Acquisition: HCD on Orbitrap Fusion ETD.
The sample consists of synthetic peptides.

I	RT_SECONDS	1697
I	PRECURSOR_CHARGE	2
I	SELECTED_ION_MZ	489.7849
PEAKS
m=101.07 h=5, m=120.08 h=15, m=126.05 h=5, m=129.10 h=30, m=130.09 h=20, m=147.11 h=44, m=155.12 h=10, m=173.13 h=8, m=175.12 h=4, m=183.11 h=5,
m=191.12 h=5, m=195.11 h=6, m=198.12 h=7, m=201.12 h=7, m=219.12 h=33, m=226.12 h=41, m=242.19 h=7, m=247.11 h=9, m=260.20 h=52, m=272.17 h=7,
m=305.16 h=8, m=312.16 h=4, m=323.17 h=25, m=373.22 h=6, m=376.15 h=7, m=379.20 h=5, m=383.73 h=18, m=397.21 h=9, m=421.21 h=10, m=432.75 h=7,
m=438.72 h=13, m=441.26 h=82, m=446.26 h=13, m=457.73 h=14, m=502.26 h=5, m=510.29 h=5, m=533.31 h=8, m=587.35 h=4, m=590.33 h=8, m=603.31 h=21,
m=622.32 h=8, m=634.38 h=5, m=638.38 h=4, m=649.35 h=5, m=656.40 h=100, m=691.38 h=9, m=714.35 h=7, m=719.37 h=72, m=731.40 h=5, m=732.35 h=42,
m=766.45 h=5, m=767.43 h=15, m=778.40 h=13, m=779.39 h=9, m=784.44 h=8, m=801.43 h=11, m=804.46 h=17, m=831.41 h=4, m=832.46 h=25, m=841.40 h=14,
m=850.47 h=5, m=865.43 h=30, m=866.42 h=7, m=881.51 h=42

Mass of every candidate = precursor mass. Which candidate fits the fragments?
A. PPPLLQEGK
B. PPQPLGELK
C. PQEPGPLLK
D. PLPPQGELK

(B)

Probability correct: 99%
Peak labels:
y1	147.11
y2	260.20
y4	446.26
y6	656.40
y8	881.51
y8++	441.26
b2	195.11
b3	323.17
b5	533.31
b6	590.33
b7	719.37
b8	832.46
y1-H2O	129.10
y1-NH3	130.09
y2-H2O	242.19
y7-H2O	766.45
y7-NH3	767.43
y7-H2O++	383.73
y8-NH3++	432.75
b3-H2O	305.16
a7	691.38
a8	804.46
internal PQ-CO	198.12
internal PQ	226.12
internal PLGE	397.21
internal PLGEL	510.29
internal PQPLGE	622.32
Q immonium	101.07